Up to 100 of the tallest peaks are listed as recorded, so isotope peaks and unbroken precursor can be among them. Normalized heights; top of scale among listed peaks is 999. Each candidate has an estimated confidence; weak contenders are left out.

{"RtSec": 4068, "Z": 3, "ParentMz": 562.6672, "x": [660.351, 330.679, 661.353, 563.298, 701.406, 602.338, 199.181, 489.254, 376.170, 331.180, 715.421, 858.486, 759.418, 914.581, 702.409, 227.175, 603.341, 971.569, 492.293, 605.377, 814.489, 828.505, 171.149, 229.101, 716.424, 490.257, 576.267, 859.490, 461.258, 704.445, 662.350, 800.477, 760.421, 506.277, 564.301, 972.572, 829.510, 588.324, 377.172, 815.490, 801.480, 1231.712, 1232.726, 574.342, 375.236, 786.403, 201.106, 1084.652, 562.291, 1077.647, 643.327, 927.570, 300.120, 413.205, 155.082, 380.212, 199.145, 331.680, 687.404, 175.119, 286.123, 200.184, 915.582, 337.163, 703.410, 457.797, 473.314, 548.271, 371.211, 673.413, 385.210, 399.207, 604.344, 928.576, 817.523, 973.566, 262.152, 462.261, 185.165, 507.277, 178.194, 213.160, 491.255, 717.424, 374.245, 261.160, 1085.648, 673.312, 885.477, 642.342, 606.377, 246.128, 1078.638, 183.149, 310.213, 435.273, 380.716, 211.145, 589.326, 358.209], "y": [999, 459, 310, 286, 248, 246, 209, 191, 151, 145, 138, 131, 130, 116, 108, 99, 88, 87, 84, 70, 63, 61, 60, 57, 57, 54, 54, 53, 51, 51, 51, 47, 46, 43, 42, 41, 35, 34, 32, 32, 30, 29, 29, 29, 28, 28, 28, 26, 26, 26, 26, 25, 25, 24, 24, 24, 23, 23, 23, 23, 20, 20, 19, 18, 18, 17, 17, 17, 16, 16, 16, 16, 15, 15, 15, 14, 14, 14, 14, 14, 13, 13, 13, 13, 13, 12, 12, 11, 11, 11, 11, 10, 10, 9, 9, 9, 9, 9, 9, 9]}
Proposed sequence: LLPMFIIVVPGMISR
ID confidence: confident
Modifications: none | Monoisotopic mass: 1684.9772 Da | Precursor mass error: +1.5 ppm | Intensity explained: 78% | Cleavages seen: 11 of 14 | Protein: Sodium/myo-inositol cotransporter (SLC5A3, P53794) | Location: 307-321 | Measured neutral mass: 1684.980 Da | Order not fixed by the main ion series: P3-M4, P10-G11
Ion assignments: 660.351 y6, 330.679 y6++, 661.353 y6 iso1, 701.406 int(PMFIIV), 602.338 b5, 199.181 a2, 489.254 y4-NH3, 376.170 int(PMF), 331.180 y6++ iso1, 715.421 b6, 858.486 y8, 759.418 y7, 702.409 int(PMFIIV) iso1, 227.175 b2, 603.341 b5 iso1, 971.569 y9, 828.505 b7, 171.149 int(VV-CO), 229.101 int(PM), 716.424 b6 iso1, 490.257 y4-NH3 iso1, 859.490 y8 iso1, 760.421 y7 iso1, 506.277 y4, 972.572 y9 iso1, 829.510 b7 iso1, 377.172 int(PMF) iso1, 1231.712 y11, 1232.726 y11 iso1, 574.342 a5, 375.236 y3, 201.106 int(PM-CO), 1084.652 y10, 643.327 y6-NH3, 927.570 b8, 155.082 int(PG), 380.212 y7++, 199.145 int(VV), 331.680 y6++ iso2, 175.119 y1, 286.123 int(PGM), 200.184 a2 iso1, 703.410 int(PMFIIV) iso2, 473.314 int(FIIV), 371.211 y7-H2O++, 399.207 int(PGMI), 604.344 b5 iso2, 928.576 b8 iso1, 262.152 y2, 185.165 int(IV-CO), 507.277 y4 iso1, 213.160 int(IV), 717.424 b6 iso2, 374.245 int(FII), 261.160 int(FI), 1085.648 y10 iso1, 642.342 y6-H2O, 183.149 int(LP-CO), 380.716 y7++ iso1, 211.145 int(LP), 358.209 y3-NH3

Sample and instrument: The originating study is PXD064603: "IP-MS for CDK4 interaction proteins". This sample is of Homo sapiens origin. Sample details: strain: HEK-293T; material: cells; genotype: Flag-CDK4 overexpression; treatment: anti-Flag immunoprecipitation; time: 48 h after transfection; extract: Flag M2-agarose pull-down, SDS-PAGE. Digestion: trypsin. Instrument: Orbitrap Fusion Lumos (fragmentation by HCD).